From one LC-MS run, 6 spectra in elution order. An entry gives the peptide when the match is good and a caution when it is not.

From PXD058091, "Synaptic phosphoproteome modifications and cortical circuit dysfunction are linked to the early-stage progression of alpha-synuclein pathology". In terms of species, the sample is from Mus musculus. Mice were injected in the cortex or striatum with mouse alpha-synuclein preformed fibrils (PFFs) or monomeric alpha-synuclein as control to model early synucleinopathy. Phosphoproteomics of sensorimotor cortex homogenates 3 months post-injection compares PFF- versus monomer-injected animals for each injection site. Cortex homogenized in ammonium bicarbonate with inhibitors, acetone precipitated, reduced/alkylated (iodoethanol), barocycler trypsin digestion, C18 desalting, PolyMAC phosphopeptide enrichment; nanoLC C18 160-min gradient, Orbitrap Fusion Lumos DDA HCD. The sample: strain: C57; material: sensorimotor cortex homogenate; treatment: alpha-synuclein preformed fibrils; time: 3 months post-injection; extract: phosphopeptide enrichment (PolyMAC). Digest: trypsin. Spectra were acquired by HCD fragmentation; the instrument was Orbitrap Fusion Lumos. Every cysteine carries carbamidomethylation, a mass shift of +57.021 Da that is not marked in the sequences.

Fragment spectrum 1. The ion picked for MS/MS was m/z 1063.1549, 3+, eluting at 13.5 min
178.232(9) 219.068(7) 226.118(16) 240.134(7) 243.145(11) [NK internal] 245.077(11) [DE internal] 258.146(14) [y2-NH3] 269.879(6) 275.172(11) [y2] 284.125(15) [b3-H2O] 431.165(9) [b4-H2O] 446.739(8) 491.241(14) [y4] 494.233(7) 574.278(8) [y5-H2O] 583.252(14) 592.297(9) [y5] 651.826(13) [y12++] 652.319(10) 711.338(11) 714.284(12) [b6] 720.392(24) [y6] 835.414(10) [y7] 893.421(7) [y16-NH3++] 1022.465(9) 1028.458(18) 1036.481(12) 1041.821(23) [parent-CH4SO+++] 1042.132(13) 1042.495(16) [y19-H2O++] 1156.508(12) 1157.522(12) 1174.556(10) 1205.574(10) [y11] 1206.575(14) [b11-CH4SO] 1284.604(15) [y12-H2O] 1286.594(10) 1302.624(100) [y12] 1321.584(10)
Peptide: DSVM(ox)HQKDEALDEENKPGGQQDKTSEQK
Est. probability: 90%

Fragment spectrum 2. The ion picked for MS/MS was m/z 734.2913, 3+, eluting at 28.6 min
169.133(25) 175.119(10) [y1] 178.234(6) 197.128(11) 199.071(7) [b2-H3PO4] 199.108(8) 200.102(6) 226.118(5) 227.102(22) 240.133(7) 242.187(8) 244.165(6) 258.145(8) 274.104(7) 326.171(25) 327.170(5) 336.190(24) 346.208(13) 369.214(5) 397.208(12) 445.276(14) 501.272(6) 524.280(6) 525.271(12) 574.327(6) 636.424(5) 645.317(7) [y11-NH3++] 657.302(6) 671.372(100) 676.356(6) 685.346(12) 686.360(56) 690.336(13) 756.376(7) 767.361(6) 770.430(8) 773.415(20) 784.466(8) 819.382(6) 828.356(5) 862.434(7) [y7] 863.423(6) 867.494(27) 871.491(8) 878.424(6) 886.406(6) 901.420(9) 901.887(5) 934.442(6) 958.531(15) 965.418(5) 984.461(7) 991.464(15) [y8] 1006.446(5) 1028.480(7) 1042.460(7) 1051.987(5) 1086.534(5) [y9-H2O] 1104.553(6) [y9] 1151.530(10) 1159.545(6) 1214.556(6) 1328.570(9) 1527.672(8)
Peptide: ES(ph)S(ph)ESTNTTIEDEDTKVR
Est. probability: 15%
Close rivals: ES(ph)SES(ph)TNTTIEDEDTKVR 15%; ESS(ph)ES(ph)TNTTIEDEDTKVR 15%; ESSES(ph)T(ph)NTTIEDEDTKVR 10%
Positional isomers that this scan does not fully resolve.

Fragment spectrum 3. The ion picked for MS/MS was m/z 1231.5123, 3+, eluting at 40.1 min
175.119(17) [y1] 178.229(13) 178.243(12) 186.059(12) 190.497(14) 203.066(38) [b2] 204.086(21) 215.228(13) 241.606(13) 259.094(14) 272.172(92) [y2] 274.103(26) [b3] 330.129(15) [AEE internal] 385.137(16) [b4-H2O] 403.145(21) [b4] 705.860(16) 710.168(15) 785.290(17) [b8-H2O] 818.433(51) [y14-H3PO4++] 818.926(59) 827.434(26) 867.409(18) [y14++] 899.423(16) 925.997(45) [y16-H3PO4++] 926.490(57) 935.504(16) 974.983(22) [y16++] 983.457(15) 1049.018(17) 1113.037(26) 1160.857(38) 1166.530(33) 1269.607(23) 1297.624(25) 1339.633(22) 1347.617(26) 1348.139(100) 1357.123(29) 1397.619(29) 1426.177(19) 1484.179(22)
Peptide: SDAEEDGVTGS(ph)QDEEDSKPKAEEDEILNRS(ph)PR
Est. probability: 55%
Close rivals: SDAEEDGVT(ph)GSQDEEDSKPKAEEDEILNRS(ph)PR 30%
Positional isomers that this scan does not fully resolve.

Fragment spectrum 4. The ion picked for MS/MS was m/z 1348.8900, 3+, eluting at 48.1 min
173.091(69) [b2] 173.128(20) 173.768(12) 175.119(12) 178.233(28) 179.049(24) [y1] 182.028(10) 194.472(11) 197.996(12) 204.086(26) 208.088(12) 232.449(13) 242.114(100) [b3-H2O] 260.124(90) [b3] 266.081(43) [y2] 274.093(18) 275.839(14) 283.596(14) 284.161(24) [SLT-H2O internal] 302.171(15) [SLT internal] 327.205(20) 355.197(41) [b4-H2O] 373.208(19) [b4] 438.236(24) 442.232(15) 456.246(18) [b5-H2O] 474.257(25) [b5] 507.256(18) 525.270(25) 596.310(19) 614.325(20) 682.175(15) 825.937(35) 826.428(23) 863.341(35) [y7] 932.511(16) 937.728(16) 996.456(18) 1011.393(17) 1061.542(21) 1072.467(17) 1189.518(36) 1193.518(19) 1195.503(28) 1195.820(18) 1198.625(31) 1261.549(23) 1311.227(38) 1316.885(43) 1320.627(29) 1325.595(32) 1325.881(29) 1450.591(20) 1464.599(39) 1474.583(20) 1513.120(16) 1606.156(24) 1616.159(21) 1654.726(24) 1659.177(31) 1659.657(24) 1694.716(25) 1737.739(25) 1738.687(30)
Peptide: TASLTSASSVDGSRPQPCAHSDSS(ph)EGMGQVNHTMEVSC
Est. probability: 20%
Close rivals: TASLTSASSVDGSRPQPCAHS(ph)DSSEGMGQVNHTMEVSC 15%; TASLTSASSVDGSRPQPCAHSDS(ph)SEGMGQVNHTMEVSC 10%; TASLTSASS(ph)VDGSRPQPCAHSDSSEGMGQVNHTMEVSC 5%
Positional isomers that this scan does not fully resolve.

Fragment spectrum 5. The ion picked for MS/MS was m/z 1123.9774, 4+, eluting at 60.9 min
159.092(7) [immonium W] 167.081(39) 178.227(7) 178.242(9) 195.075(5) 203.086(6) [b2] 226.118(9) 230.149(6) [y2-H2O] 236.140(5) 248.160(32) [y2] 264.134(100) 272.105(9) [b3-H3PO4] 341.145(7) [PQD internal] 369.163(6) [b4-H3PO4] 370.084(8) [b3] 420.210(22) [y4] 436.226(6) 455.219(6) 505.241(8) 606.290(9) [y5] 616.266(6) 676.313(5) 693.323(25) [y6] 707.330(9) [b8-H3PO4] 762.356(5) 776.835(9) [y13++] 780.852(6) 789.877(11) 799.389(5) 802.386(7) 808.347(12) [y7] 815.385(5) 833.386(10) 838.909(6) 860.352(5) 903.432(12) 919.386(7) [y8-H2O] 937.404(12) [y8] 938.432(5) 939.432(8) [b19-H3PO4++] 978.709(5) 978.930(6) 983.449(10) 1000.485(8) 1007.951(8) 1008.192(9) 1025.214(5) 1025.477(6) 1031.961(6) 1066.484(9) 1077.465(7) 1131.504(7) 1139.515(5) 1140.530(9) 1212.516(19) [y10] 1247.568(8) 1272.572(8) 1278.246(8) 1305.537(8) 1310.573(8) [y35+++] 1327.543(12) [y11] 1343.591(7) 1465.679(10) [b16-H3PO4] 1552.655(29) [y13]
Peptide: MAS(ph)PPPSGPPSAAHTPFHQS(ph)PVEEKSEPQDFQEDSWGDTK
Est. probability: 45%
Close rivals: MAS(ph)PPPSGPPSAAHT(ph)PFHQSPVEEKSEPQDFQEDSWGDTK 15%; MAS(ph)PPPSGPPSAAHTPFHQSPVEEKS(ph)EPQDFQEDSWGDTK 15%; MAS(ph)PPPSGPPS(ph)AAHTPFHQSPVEEKSEPQDFQEDSWGDTK 5%
Positional isomers that this scan does not fully resolve.

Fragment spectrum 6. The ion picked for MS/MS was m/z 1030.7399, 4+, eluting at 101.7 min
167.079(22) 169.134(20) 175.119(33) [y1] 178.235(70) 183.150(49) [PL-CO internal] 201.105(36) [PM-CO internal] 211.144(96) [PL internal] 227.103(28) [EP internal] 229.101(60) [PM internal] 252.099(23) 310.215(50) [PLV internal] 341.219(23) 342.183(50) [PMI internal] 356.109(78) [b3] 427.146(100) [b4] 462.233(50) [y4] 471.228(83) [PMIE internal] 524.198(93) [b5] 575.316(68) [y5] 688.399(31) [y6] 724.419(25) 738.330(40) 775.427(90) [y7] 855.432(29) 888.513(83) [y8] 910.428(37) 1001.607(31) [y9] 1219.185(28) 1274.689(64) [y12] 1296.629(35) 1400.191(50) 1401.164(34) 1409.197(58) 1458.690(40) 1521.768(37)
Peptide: (pyro)-QEDAPMIEPLVPEETKQS(ph)SGEKLMDGSEILSLLESAR
Est. probability: 35%
Close rivals: (pyro)-QEDAPMIEPLVPEETKQSS(ph)GEKLMDGSEILSLLESAR 35%; (pyro)-QEDAPMIEPLVPEET(ph)KQSSGEKLMDGSEILSLLESAR 15%
Positional isomers that this scan does not fully resolve.